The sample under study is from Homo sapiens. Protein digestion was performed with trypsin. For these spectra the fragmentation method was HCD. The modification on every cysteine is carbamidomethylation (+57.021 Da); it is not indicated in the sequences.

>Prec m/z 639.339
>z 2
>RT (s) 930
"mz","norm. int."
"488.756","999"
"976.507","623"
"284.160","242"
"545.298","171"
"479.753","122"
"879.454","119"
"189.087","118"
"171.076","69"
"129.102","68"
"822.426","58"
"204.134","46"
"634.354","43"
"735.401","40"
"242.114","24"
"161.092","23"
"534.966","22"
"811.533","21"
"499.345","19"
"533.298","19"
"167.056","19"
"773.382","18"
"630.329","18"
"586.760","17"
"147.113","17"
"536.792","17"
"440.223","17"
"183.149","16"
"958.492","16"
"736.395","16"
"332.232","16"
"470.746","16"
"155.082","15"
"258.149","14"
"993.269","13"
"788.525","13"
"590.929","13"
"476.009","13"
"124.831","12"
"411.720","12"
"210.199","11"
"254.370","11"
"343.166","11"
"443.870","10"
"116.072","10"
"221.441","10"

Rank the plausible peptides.
STLPGSTTSNKGK
Match confidence: 99%

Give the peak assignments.
488.756 y10^2+ | 976.507 y10 | 284.160 b3-H2O | 545.298 y11^2+ | 479.753 y10-H2O^2+ | 879.454 y9 | 189.087 b2 | 171.076 b2-H2O | 129.102 y1-H2O | 822.426 y8 | 204.134 y2 | 634.354 y6 | 735.401 y7 | 242.114 internal PGS | 161.092 a2 | 533.298 y5 | 630.329 prec-H2O^2+ | 147.113 y1 | 536.792 y11-NH3^2+ | 958.492 y10-H2O | 332.232 y3 | 155.082 internal PG | 411.720 y8^2+

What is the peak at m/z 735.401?
The peak at m/z 735.401 is y7: the last 7 residues (TTSNKGK), charge 1+.

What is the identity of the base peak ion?
Peak m/z 488.756 -> y10^2+: the last 10 residues (PGSTTSNKGK), charge 2+.

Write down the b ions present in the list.
b2.